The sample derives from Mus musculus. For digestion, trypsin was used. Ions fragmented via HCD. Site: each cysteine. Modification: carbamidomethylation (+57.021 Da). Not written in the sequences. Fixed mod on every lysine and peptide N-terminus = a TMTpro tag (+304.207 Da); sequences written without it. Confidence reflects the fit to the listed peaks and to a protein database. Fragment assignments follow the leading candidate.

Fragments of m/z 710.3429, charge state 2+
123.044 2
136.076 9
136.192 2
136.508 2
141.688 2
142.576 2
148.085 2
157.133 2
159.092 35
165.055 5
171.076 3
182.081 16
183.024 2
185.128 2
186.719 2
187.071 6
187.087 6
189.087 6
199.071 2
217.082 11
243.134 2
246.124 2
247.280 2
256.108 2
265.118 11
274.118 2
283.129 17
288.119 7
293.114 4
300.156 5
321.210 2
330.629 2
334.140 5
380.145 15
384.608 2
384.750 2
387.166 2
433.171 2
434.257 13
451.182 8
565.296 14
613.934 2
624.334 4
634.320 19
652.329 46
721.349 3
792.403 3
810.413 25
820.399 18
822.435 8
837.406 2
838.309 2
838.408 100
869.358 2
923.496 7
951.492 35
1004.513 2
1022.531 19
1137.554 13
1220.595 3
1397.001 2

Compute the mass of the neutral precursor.
1418.671 Da [(m/z − 1.00728) × 2].

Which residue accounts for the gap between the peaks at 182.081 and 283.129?
The peaks are 101.048 apart, matching threonine (T) with residue mass 101.048.

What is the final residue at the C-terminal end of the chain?
Tyrosine, Y.

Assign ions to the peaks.
mz,ion
182.08,y1 +Y
283.13,y2 +T
434.26,b1 +E
565.30,b2 +M
652.33,b3 +S
838.41,b4 +W
951.49,b5 +I
1022.53,b6 +A
1137.55,b7 +D
265.12,y2-H2O
380.15,y3-H2O
451.18,y4-H2O
634.32,b3-H2O
820.40,b4-H2O
1004.51,b6-H2O
1220.60,b8-H2O
624.33,a3
810.41,a4
923.50,a5
157.13,int(IA-CO)
185.13,int(IA)
187.07,int(AD)
189.09,int(DT-CO)
199.07,int(DT-H2O)
217.08,int(DT)
246.12,int(SW-CO)
256.11,int(SW-H2O)
274.12,int(SW)
288.12,int(ADT)
300.16,int(IAD)
136.08,Imm-Y
159.09,Imm-W

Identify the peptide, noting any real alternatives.
#1 EMSWIADTY 0.99

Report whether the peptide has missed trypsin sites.
No, none.

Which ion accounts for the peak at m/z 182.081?
The ion y1 accounts for m/z 182.081: the last residue (Y), charge 1+.